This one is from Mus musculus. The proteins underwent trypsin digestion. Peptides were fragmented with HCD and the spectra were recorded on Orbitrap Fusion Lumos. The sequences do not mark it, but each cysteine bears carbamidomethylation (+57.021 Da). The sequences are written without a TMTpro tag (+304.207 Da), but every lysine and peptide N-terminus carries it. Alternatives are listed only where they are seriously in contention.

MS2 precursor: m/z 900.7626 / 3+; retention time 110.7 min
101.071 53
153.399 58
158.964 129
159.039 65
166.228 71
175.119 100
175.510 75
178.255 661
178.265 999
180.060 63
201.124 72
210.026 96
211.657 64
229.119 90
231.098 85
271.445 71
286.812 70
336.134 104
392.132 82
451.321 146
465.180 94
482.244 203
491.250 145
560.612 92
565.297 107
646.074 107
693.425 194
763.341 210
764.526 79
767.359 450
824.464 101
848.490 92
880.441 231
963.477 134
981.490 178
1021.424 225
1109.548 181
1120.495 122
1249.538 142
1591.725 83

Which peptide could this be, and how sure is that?
MESDLTQLQTEVEEAVQ(deam)ECR - fairly confident, 90%

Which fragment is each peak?
imm Q at 101.071, y1 at 175.119, b2 at 565.297, y6 at 763.341, b4 at 767.359, b5 at 880.441, b6-H2O at 963.477, b6 at 981.490, y8 at 1021.424, b7 at 1109.548, y9 at 1120.495, y10 at 1249.538, y13 at 1591.725